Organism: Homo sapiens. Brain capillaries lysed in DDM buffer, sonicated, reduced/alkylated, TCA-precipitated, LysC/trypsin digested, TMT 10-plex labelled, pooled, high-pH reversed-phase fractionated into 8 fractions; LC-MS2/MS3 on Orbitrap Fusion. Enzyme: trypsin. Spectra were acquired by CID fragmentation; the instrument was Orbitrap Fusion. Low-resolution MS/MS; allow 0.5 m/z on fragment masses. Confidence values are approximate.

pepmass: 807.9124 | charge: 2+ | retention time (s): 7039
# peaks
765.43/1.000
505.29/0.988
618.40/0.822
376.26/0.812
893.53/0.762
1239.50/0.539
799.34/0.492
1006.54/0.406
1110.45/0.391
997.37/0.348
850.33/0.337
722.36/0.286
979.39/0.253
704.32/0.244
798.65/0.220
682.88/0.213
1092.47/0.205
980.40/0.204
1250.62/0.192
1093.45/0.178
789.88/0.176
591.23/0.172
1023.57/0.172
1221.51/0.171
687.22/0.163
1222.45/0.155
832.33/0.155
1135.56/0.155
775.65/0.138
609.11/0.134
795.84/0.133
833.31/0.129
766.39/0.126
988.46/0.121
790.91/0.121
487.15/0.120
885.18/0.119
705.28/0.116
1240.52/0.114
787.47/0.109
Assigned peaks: 376.26 [y1+ +K[TMT6plex]] | 505.29 [y2+ +E] | 618.40 [y3+ +L] | 765.43 [y4+ +F] | 893.53 [y5+ +Q] | 1006.54 [y6+ +L] | 1135.56 [y7+ +E] | 1250.62 [y8+ +D] | 682.88 [y9++ +N] | 609.11 [b5+] | 722.36 [b6+ +L] | 850.33 [b7+ +Q] | 997.37 [b8+ +F] | 1110.45 [b9+ +L] | 1239.50 [b10+ +E] | 591.23 [b5-H2O+] | 704.32 [b6-H2O+] | 832.33 [b7-H2O+] | 979.39 [b8-H2O+] | 1092.47 [b9-H2O+] | 1221.51 [b10-H2O+] | 799.34 [precursor-H2O++] | 766.39 [y4+ isotope] | 1240.52 [b10+ isotope]
Ranked matches: {"SYNDELQFLEK[TMT6plex]": 0.99}
Molecular formula: C70[13C]4H112N15[15N]O24
Monoisotopic mass: 1613.8140 Da
Intensity explained: 80%
Source protein: RNA-splicing ligase RtcB homolog (RTCB, Q9Y3I0)
Location: 4-14
Species: Homo sapiens
Measured neutral mass: 1613.810 Da
Order not fixed by the main ion series: S1-Y2